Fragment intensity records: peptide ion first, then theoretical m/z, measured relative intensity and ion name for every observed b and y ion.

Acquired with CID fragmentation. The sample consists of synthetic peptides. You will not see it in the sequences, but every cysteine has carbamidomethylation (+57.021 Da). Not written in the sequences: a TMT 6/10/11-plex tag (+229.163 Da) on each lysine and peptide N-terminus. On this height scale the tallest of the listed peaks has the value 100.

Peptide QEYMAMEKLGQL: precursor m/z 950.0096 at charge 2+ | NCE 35
358.229 3 b1
487.271 20 b2
650.335 15 b3
706.878 2 y10^2
735.380 53 b8^2
771.399 2 y11^2
781.375 18 b4
787.524 21 y5
791.922 48 b9^2
820.433 24 b10^2
852.412 21 b5
884.462 100 b11^2
916.567 11 y6
983.453 11 b6
1047.607 12 y7
1112.495 21 b7
1118.644 18 y8
1249.685 13 y9
1412.748 13 y10
1469.753 2 b8
1541.791 2 y11
1582.837 2 b9

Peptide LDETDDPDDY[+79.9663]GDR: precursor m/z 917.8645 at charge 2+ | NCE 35
343.254 8 b1
347.167 1 y3
458.281 42 b2
459.155 6 y7^2
587.324 18 b3
590.197 56 y4
688.371 16 b4
689.228 3 y11^2
705.224 75 y5
803.398 100 b5
820.251 18 y6
918.425 2 b6
1015.478 5 b7
1032.331 33 y8
1130.505 27 b8
1147.358 3 y9
1245.532 29 b9
1248.405 6 y10
1377.448 5 y11
1488.562 2 b10
1492.475 3 y12
1660.610 8 b12

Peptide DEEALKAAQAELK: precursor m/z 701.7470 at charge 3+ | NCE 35
345.197 31 b1
376.276 76 y1
409.253 2 y5^2
444.771 6 y6^2
474.240 28 b2
480.290 2 y7^2
489.360 81 y2
603.282 46 b3
618.402 52 y3
658.919 35 y8^2
674.319 54 b4
689.440 78 y4
707.901 96 b9^2
715.461 24 y9^2
743.419 50 b10^2
750.979 41 y10^2
787.404 31 b5
807.941 100 b11^2
815.501 59 y11^2
817.498 48 y5
864.483 69 b12^2
880.022 37 y12^2
888.535 57 y6
959.572 43 y7
1144.661 6 b6
1215.698 4 b7
1286.736 6 b8
1414.794 4 b9
1485.831 2 b10

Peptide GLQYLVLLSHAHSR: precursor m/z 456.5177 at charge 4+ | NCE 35
175.119 1 y1
262.151 2 y2
304.157 4 y5^2
307.507 1 y8^3
340.530 7 y9^3
347.673 13 y6^2
378.224 9 y10^3
399.210 4 y3
400.276 6 b2
404.215 20 y7^2
432.579 7 y11^3
460.757 4 y8^2
470.247 5 y4
475.265 1 y12^3
510.291 100 y9^2
521.307 1 b12^3
528.334 20 b3
566.833 24 y10^2
607.306 2 y5
648.365 23 y11^2
691.398 29 b4
694.338 4 y6
804.482 9 b5
903.550 2 b6

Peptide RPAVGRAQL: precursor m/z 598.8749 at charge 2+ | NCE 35
386.271 32 b1
433.780 13 b6^2
469.298 4 b7^2
533.328 58 b8^2
544.320 4 y5
554.361 2 b3
710.451 2 b5
811.478 100 y8

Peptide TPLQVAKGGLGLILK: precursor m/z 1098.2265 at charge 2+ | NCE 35
331.218 4 b1
376.276 14 y1
471.831 1 y7^2
489.360 14 y2
541.355 4 b3
598.892 1 b7^2
602.444 8 y3
655.913 2 b9^2
669.413 13 b4
678.971 4 y9^2
712.456 3 b10^2
714.489 4 y10^2
715.528 4 y4
740.966 8 b11^2
764.024 4 y11^2
768.482 10 b5
772.549 12 y5
797.508 11 b12^2
828.053 4 y12^2
839.519 9 b6
854.050 13 b13^2
884.595 1 y13^2
885.633 4 y6
910.592 14 b14^2
933.121 100 y14^2
942.655 7 y7
999.676 31 y8
1196.777 20 b7
1253.798 5 b8
1310.820 4 b9
1356.934 13 y9
1423.904 7 b10
1427.971 20 y10
1480.925 3 b11
1527.040 8 y11
1594.009 9 b12
1655.098 4 y12
1707.093 11 b13
1820.177 10 b14
1865.235 13 y14

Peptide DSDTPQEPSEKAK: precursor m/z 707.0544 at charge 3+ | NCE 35
345.197 8 b1
376.276 7 y1
402.789 17 y3^2
432.229 3 b2
447.313 7 y2
467.310 4 y4^2
510.826 2 y5^2
547.256 78 b3
559.353 100 y6^2
623.874 11 y7^2
648.304 24 b4
687.903 3 y8^2
736.430 36 y9^2
786.953 49 y10^2
804.571 4 y3
836.925 5 b11^2
844.467 3 y11^2
872.444 4 b12^2
873.415 13 b6
887.983 16 y12^2
933.613 2 y4
1002.458 32 b7
1020.645 2 y5
1117.698 14 y6
1246.741 2 y7
1315.585 4 b10

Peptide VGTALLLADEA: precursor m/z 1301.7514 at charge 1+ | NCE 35
386.260 1 b2
487.308 11 b3
518.246 1 y5
558.345 25 b4
671.429 59 b5
784.513 91 b6
897.597 82 b7
968.634 46 b8
1083.661 100 b9
1212.704 58 b10